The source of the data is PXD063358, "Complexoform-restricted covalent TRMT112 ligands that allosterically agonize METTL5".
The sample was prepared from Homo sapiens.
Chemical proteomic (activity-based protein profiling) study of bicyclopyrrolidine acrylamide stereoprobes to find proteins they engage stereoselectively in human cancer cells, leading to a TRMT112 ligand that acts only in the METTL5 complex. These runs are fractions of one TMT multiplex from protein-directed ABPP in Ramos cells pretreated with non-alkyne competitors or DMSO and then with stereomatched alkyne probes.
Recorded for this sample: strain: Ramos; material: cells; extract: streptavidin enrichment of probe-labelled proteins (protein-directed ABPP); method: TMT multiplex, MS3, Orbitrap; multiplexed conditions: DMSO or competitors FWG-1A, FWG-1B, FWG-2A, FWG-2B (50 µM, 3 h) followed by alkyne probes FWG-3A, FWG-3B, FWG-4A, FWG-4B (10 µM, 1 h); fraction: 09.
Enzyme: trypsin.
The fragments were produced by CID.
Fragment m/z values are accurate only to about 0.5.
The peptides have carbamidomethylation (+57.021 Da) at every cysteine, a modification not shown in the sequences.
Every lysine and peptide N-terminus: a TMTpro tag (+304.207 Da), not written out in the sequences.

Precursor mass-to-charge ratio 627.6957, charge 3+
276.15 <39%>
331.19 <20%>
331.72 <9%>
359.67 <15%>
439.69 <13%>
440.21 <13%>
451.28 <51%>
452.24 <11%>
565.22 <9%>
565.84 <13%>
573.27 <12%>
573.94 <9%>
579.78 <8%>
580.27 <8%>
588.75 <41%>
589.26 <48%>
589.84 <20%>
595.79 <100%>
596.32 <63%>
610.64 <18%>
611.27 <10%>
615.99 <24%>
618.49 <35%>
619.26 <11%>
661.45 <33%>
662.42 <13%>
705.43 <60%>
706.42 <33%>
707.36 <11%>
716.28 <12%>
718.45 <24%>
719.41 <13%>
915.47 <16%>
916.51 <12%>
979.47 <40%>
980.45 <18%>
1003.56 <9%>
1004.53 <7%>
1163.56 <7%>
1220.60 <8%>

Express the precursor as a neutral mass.
Neutral mass = 3 × (m/z − 1.00728) = 1880.065 Da.

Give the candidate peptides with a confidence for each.
#1 SILSPGGSCGPIK - very strong

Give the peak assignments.
y3²⁺ at 331.19; y4²⁺ at 359.67; y5²⁺ at 439.69; y1 at 451.28; y1 13C at 452.24; b9-H2O²⁺ at 573.27; y9-H2O²⁺ at 579.78; y9²⁺ at 589.26; b10²⁺ at 610.64; b3 at 618.49; y3 at 661.45; y3 13C at 662.42; b4 at 705.43; b4 13C at 706.42; b12²⁺ at 716.28; y4 at 718.45; y4 13C at 719.41; b8 at 1003.56; b9 at 1163.56; b10 at 1220.60

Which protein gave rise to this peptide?
General transcription factor II-I (GTF2I, P78347), residues 207 to 219.

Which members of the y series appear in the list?
y1, y3, y4, y5 and y9.

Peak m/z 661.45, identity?
mz=661.45; ion=y3; description=the last 3 residues (PIK), charge 1+